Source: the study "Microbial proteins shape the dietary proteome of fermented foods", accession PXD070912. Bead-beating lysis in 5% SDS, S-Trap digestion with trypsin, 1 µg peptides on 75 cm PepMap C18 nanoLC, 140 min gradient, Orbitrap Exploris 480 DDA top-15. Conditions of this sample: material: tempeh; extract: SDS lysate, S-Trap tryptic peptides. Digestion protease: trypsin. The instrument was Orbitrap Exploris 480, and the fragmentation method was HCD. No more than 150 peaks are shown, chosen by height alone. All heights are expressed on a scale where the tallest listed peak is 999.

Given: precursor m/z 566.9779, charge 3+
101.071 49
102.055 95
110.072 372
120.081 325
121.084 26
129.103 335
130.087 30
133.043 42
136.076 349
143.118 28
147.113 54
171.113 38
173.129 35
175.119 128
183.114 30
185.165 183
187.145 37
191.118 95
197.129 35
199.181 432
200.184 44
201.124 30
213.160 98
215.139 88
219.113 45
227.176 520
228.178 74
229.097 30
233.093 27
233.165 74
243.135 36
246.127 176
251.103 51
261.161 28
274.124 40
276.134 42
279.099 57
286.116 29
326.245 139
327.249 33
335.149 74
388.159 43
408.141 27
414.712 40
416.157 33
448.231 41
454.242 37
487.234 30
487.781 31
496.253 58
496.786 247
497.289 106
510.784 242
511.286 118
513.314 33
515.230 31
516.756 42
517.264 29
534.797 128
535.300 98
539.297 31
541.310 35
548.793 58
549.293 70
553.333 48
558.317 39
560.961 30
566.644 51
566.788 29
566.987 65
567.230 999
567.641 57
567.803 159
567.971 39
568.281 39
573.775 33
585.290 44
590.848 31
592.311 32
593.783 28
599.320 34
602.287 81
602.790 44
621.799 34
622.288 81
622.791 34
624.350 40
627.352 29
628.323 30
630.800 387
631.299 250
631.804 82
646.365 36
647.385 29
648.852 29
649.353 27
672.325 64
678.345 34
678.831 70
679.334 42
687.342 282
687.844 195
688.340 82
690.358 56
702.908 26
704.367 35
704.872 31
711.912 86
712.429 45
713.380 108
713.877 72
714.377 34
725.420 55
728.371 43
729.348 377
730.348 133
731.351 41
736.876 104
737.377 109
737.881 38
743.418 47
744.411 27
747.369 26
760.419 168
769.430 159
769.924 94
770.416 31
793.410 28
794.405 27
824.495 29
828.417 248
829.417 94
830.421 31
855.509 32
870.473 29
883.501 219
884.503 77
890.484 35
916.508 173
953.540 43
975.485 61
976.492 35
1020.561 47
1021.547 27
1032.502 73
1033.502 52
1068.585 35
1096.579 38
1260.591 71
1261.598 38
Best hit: LLVLGGNGFVGSHIC(cam)R - 99%
PTMs: carbamidomethylation on C15
Mass error: +4.9 ppm
Residues whose order the peaks leave open: none
Peak annotations: imm H (110.072), imm F (120.081), imm F isotope (121.084), imm C(cam) (133.043), int LG-28 (143.118), int LG (171.113), y1 (175.119), int LV-28 (185.165), a2 (199.181), a2 isotope (200.184), int LV (213.160), b2 (227.176), b2 isotope (228.178), int IC(cam)-28 (246.127), int IC(cam) (274.124), int GGNG (286.116), b3 (326.245), b3 isotope (327.249), y2 (335.149), y7^2+ (414.712), y3 (448.231), y9^2+ (516.756), y10^2+ (573.775), y4 (585.290), y11^2+ (602.287), y11^2+ isotope (602.790), y12-18^2+ (621.799), y12-17^2+ (622.288), y12-17^2+ isotope (622.791), y12^2+ (630.800), y12^2+ isotope (631.299), y12^2+ 2nd isotope (631.804), y5 (672.325), y13-17^2+ (678.831), y13-17^2+ isotope (679.334), y13^2+ (687.342), y13^2+ isotope (687.844), y13^2+ 2nd isotope (688.340), y6 (729.348), y6 isotope (730.348), y6 2nd isotope (731.351), y14^2+ (736.876), y14^2+ isotope (737.377), y14^2+ 2nd isotope (737.881), y7 (828.417), y7 isotope (829.417), y7 2nd isotope (830.421), b10-17 (953.540), y8 (975.485), y8 isotope (976.492), y9 (1032.502), y9 isotope (1033.502), y12 (1260.591), y12 isotope (1261.598)